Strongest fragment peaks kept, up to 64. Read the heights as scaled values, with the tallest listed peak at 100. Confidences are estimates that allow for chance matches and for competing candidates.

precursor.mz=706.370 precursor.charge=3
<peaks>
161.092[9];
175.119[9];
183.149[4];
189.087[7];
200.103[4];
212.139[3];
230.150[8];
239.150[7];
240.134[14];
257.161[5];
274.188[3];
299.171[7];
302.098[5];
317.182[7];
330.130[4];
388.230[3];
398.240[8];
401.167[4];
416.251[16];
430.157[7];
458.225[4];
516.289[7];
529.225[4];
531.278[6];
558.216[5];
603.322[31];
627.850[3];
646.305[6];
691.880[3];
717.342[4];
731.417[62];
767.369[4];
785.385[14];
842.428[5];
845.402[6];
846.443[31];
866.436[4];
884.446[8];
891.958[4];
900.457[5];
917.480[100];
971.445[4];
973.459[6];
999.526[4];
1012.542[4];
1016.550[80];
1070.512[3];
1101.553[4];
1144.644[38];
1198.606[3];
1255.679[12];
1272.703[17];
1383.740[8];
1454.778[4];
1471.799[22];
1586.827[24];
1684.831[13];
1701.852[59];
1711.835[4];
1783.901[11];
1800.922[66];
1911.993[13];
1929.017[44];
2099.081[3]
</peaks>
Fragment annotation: 917.480 y8; 1016.550 y9; 1800.922 y16; 731.417 y6; 1701.852 y15; 1929.017 y17; 1144.644 y10; 846.443 y7; 603.322 y5; 1586.827 y14; 1471.799 y13; 1272.703 y11; 416.251 b4; 1684.831 y15-NH3; 1911.993 y17-NH3; 1255.679 y11-NH3; 1783.901 y16-NH3; 175.119 y1; 161.092 a2; 1383.740 y12-NH3; 398.240 b4-H2O; 230.150 internal-TK; 317.182 b3; 430.157 internal-DDAQ; 299.171 b3-H2O; 516.289 y4; 189.087 b2; 646.305 b6; 973.459 b9; 531.278 b5; 845.402 b8; 900.457 y8-NH3; 842.428 y15-H2O(2+); 257.161 y2-NH3; 302.098 internal-DDA; 891.958 y16-H2O(2+); 999.526 y9-NH3; 717.342 b7; 401.167 internal-VDDA; 330.130 internal-VDD; 200.103 internal-AQ; 1454.778 y13-NH3; 458.225 internal-KVDD; 1101.553 b10; 627.850 y11-H2O(2+); 212.139 internal-TK-H2O; 388.230 y3; 691.880 y12-H2O(2+); 274.188 y2
Possible identities:
1. STKVDDAQQKVADKSQNVR, confident, 99%
Calculated monoisotopic mass: 2116.0873 Da
From protein: 26S proteasome regulatory subunit 8 (rpt-6, Q9XTT9)
Location: 35-53
Observed mass: 2116.088 Da
Peptide ends: one end was not made by the enzyme
Stretches of unproven order: S1-T2

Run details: The material is from Caenorhabditis elegans. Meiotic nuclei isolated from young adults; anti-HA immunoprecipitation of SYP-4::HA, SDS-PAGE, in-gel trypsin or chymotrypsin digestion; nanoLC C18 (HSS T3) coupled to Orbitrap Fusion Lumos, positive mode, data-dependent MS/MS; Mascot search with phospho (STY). The sample: strain: syp-4::ha(ie29); gfp::cosa-1(meIs8); genotype: HA-tagged SYP-4, GFP-tagged COSA-1; material: meiotic nuclei from germline; time: young adult (48 hours after L1); medium: peptone-enriched nematode growth medium with E. coli OP50; treatment: bait: anti-HA antibody (SYP-4::HA); extract: anti-HA immunoprecipitation, in-gel digestion. Enzymatic digestion was performed using chymotrypsin.